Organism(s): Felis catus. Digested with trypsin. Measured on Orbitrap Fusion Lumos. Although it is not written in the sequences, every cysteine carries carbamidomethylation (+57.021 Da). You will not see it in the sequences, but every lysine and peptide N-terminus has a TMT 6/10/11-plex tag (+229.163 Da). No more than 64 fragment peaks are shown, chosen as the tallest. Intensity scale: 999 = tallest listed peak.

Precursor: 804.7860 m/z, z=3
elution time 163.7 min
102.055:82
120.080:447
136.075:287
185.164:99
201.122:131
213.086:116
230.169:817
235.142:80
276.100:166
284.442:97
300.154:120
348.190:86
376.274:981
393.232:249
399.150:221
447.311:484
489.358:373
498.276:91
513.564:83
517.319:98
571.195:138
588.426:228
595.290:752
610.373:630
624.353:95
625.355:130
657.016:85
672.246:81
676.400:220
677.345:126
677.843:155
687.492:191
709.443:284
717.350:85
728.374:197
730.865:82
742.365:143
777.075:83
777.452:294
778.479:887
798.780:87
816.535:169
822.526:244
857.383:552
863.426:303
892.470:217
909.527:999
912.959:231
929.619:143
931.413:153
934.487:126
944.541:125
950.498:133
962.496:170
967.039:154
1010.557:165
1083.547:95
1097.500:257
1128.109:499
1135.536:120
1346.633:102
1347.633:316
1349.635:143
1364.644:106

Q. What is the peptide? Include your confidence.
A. YSN[Deamidated]FDILRDELEVVLK (confident)

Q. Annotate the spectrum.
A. 102.055: imm. E; 120.080: imm. F; 136.075: imm. Y; 230.169: whole tag; 376.274: y1; 393.232: b1; 489.358: y2; 588.426: y3; 595.290: b3; 677.843: b9^2; 687.492: y4; 778.479: y11^2; 798.780: p-H2O^3; 816.535: y5; 857.383: b5; 863.426: b12^2; 909.527: y13^2; 912.959: b13^2; 929.619: y6; 962.496: b14^2; 967.039: y14^2; 1010.557: y15^2; 1083.547: b7

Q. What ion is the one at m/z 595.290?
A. The signal at m/z 595.290 corresponds to b3, namely the first 3 residues (YSN), charge 1+.

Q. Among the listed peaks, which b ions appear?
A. b1, b3, b5, b7, b9, b12, b13 and b14.